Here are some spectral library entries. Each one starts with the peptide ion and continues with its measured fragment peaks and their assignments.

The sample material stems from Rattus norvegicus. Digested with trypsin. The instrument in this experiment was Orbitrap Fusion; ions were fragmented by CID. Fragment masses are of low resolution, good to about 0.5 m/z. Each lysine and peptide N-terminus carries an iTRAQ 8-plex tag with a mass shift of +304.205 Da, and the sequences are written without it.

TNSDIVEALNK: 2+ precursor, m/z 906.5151
1593.94(10);1509.88(11);1508.90(21);1507.91(24);1362.81(11);1247.75(12) = b(9)+;
1134.58(12) = b(8)+;1090.67(13) = y(7)+;1064.55(12);1063.52(12) = b(7)+;977.67(11) = y(6)+;898.53(45);
898.01(58);897.52(48) = p-H2O++;897.03(15);892.52(11);891.55(13);890.62(16);
889.50(100);888.96(17);888.47(69);886.47(23);886.04(48);885.53(12);
885.05(12);884.63(20);878.61(10) = y(5)+;876.56(11);870.46(12);863.50(19);
862.42(20);861.63(11) = y(5)-NH3+;857.47(10);847.47(11);836.57(11) = b(5)+ isotope;835.56(18) = b(5)+;
834.57(12);807.52(33);806.47(23);805.50(14);803.50(76);802.49(72);
790.62(15);789.63(47);775.48(11);773.55(10);771.57(10);749.52(17) = y(4)+;
745.45(11);742.49(27);732.45(11) = y(4)-NH3+;723.44(10) = b(4)+ isotope;722.43(24) = b(4)+;707.46(12);
706.46(13);699.28(10);686.39(11);685.38(11);678.55(11) = y(3)+;565.35(17) = y(2)+;
560.39(11);558.30(29);556.33(18);522.35(19)
Conf.: 99%

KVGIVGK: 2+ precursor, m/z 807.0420
1472.95(9);1471.93(11);1471.06(18);1395.97(31);1394.91(49);1393.95(6);
1310.87(9);1309.91(53);1308.88(83);1307.96(9);1180.83(6);1179.75(8);
1106.78(9) = b(5)+ isotope;1105.74(20) = b(5)+;1090.69(9);1007.60(6) = b(4)+ isotope;1006.66(17) = b(4)+;877.56(12) = y(6)+ isotope;
876.59(40) = y(6)+;836.56(19) = b(2)+;798.94(12);798.46(29);797.99(20) = p-H2O++;797.56(19);
795.26(8);792.72(11);791.87(13);791.22(7);789.48(37);788.91(8);
788.41(28);786.22(6);785.61(8);780.00(7);779.42(13);778.58(8);
778.23(8);777.55(30) = y(5)+;777.07(8);776.44(14);773.68(6);754.41(8);
738.38(8) = b(1)+ isotope;737.55(41) = b(1)+;727.46(9);726.95(6);716.59(7);707.57(7);
703.45(23) = y(4)-NH3+;702.45(19) = y(4)-H2O+;698.47(61);697.97(100);697.47(15);697.00(10);
696.50(7);678.46(8);650.46(10);646.51(6);645.95(9);607.42(15) = y(3)+;
605.92(7);605.43(7);508.35(18) = y(2)+;451.30(8) = y(1)+
Conf.: 95%

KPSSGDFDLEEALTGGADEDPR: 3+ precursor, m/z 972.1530
1323.75(26);1323.21(79);1322.69(100);1322.20(91) = b(20)++;1321.74(16);1201.18(10);
1200.65(12);1200.19(13) = b(18)++;1073.37(14);1050.68(17);1050.14(16) = b(14)++;1041.63(11);
1041.15(13) = y(20)++ or b(14)-H2O++;1030.52(14) = y(10)+;1000.19(28);999.59(24) = b(13)++;989.63(35);963.04(15);
962.53(13);962.00(32);961.53(34);960.97(19);960.45(13);959.22(12);
958.38(11);957.86(11);957.33(18);956.83(18);956.40(19);955.56(17);
955.04(10);954.49(41);953.53(17);952.75(10);952.11(13);951.13(15);
950.46(11);949.95(16);946.13(13);945.55(14);944.09(14);943.57(34);
943.08(32) = b(12)++;942.67(11);937.46(10);935.09(10);933.59(11);918.61(12) = y(9)+ isotope;
917.53(28) = y(9)+;908.06(18);907.53(17) = b(11)++;887.78(10);872.52(10);868.68(12);
857.40(16);843.66(14);843.12(24) = b(10)++;832.50(21);817.45(15) = y(8)+ isotope;816.47(33) = y(8)+;
778.54(16) = b(9)++;737.64(30) = b(1)+;722.51(11);722.00(16) = b(8)++
Conf.: 99%

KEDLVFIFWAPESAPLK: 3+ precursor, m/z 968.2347
1356.80(12);1302.84(8) = y(9)+;1250.25(7);1241.24(10);1150.21(11);1122.68(8);
1122.17(13);1121.68(23) = b(14)++;1117.72(13) = y(8)+ isotope;1116.74(18) = y(8)+;1113.66(8);1113.19(11);
1112.65(11);1086.14(7) = b(13)++;1047.66(13);1046.70(46) = y(7)+ isotope;1045.73(89) = y(7)+;1044.68(8);
957.17(15);956.66(10);956.29(7);955.62(11);953.60(8) = a(3)+;952.82(7);
952.05(9);951.56(15);951.13(10);950.64(17);950.29(18);949.59(10);
949.24(7);948.93(13);948.58(7);947.66(8);943.56(7);938.76(7);
934.83(7);933.15(7);932.60(10);931.14(14);930.63(56);930.13(100);
929.64(98) = b(10)++;929.13(14);928.40(8);918.56(10);917.62(14);895.18(13);
894.63(25);894.15(26) = b(9)++;884.14(10);865.55(7);864.58(16);853.51(11);
802.11(9);801.59(18);801.09(24) = b(8)++;757.54(12);728.04(12);727.57(11) = b(7)++;
671.53(7);670.99(9) = b(6)++;662.51(6) = y(3)+ isotope;661.56(30) = y(3)+
Conf.: 99%

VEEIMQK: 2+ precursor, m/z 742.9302
1266.71(13);1181.64(29);1180.67(45);1179.61(11);1082.59(15) = y(6)+ isotope;1081.60(22) = y(6)+;
1034.63(10) = b(6)+;952.55(13) = y(5)+;906.53(13) = b(5)+;823.54(10) = y(4)+;775.54(14) = b(4)+;734.91(27);
734.41(54) = p-H2O++;733.92(50);733.42(50);732.94(10);732.59(13);731.46(19);
728.54(12);727.49(11);726.34(13);725.39(100);724.42(59);723.36(12);
721.40(9);720.95(9);712.35(13);711.41(12);711.01(9);710.37(17) = y(3)+;
708.42(9);707.48(9);698.27(25);694.38(11);693.47(15);692.98(9);
691.96(14);691.42(26);690.96(25);690.42(21);689.82(9);682.87(11);
675.38(9);669.45(9);662.38(14) = b(3)+;643.43(21);642.42(14);641.44(13);
640.32(20);639.46(76);638.46(64);625.29(9);621.31(9);608.37(11);
581.38(10);580.38(11);578.39(21);577.36(15);572.31(14);549.37(12);
548.39(13);521.35(12);451.36(14) = y(1)+;404.30(18) = b(1)+
Conf.: 98%